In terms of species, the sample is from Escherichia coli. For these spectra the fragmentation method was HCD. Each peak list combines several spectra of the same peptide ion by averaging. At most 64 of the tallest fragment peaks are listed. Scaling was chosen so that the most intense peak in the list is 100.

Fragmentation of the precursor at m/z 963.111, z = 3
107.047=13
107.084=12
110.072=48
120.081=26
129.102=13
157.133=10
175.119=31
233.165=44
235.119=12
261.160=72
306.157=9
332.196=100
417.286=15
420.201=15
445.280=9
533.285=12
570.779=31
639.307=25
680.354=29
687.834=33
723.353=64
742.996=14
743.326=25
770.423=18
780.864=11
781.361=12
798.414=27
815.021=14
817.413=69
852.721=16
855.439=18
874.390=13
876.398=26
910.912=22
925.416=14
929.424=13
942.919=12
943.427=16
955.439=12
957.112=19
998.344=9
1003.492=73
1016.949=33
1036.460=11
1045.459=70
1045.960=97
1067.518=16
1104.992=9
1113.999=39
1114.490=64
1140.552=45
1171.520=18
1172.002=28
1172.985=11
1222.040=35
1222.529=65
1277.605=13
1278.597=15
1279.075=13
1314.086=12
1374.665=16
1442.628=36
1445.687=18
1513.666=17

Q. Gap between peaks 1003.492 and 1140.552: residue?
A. The spacing comes out at 137.060. That corresponds to histidine (H), residue mass 137.059.

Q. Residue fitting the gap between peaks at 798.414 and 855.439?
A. Between the peaks lies a gap of 57.025, matching glycine (G), for which the residue mass is 57.021.

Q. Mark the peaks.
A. 110.072 H immonium, 120.081 F immonium, 175.119 y1, 233.165 a2, 235.119 int PH, 261.160 b2, 306.157 y2, 332.196 b3, 417.286 a4, 420.201 y3, 445.280 b4, 533.285 y4, 570.779 y8++, 639.307 y9++, 680.354 y5, 687.834 y10++, 723.353 y11++, 770.423 a7, 780.864 y12++, 781.361 y12++ iso1, 798.414 b7, 817.413 y6, 852.721 y21+++, 855.439 b8, 874.390 b16++, 876.398 y22+++, 910.912 y14++, 925.416 y23+++, 942.919 b17++, 943.427 b17++ iso1, 957.112 precursor-H2O+++, 1003.492 y7, 1016.949 y16++, 1036.460 y17-H2O++, 1045.459 y17++, 1045.960 y17++ iso1, 1067.518 b10, 1104.992 y18-H2O++, 1113.999 y18++, 1114.490 y18++ iso1, 1140.552 y8, 1277.605 y9, 1278.597 y9 iso1, 1314.086 y22++, 1374.665 y10, 1442.628 b13, 1445.687 y11, 1513.666 b14

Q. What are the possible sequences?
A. LFAITDHGPDMEDAPHHWHFINMR
Confidence: very strong